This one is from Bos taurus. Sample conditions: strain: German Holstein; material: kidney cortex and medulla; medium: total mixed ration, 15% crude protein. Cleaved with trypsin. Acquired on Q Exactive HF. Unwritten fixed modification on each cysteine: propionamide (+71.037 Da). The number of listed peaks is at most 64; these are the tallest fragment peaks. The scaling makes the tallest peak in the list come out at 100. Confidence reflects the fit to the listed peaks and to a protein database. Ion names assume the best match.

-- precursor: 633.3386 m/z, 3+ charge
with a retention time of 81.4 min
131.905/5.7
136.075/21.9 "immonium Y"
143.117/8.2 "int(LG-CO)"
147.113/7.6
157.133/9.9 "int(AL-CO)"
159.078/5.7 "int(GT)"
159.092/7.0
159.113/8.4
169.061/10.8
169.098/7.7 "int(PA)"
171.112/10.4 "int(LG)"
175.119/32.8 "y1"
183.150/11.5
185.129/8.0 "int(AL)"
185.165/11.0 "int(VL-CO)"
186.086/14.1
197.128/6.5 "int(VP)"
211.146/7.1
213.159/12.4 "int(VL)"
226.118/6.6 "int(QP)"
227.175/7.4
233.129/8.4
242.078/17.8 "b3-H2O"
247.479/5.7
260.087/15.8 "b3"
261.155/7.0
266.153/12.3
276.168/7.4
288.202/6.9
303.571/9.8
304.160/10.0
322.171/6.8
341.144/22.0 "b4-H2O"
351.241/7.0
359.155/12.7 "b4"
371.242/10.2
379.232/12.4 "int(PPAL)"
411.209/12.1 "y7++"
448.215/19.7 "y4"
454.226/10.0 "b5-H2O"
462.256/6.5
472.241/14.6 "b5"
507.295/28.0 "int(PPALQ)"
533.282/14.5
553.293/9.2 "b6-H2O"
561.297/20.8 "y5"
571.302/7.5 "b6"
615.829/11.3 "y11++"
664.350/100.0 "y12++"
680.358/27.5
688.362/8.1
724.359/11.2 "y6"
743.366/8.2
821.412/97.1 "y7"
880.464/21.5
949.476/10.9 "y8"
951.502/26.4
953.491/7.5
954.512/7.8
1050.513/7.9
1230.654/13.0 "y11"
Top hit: DGSVLVPPALQPYLGTDR, 0.99
PTMs: none | Molecular formula: C85H136N22O27 | Intensity explained: 66% | Bond coverage: 11 of 17 | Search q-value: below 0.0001 | Stretches of unproven order: D1-S3, P8-L10, G15-D17